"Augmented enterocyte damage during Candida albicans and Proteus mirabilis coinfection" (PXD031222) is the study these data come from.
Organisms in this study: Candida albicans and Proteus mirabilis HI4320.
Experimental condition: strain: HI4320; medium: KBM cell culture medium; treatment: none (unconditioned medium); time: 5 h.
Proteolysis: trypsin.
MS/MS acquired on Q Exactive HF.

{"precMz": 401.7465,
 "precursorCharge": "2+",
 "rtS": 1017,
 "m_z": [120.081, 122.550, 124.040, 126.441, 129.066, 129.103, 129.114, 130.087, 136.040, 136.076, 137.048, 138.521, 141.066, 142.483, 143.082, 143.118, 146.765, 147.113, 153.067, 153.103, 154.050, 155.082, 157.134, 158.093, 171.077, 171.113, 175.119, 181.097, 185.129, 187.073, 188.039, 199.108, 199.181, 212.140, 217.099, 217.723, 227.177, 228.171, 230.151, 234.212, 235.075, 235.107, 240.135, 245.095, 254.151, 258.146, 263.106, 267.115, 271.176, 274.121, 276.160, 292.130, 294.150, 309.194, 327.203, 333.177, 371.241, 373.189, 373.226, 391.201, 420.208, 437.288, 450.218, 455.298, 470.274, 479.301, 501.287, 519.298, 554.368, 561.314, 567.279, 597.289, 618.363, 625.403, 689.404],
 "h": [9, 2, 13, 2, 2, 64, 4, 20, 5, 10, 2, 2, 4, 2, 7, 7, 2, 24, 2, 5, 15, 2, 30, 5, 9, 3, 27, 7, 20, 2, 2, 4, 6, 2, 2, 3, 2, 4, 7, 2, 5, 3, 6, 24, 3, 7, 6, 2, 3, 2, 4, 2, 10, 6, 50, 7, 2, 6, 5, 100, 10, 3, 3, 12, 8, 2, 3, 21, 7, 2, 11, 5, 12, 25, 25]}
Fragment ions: 391.201: y3; 129.103: y1-H2O; 327.203: y3-CH4SO; 157.134: a2; 689.404: y6; 625.403: y6-CH4SO; 147.113: y1; 519.298: y4; 185.129: b2; 130.087: y1-NH3; 618.363: y5; 455.298: y4-CH4SO; 294.150: y2; 554.368: y5-CH4SO; 230.151: y2-CH4SO; 373.189: y3-H2O; 501.287: y4-H2O
Peptide call: IAVKPM[Oxidation]K, 99%
Calculated monoisotopic mass: 801.4782 Da | Error: +0.3 ppm | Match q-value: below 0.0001 | Species: Proteus mirabilis | Order not shown by the fragments: none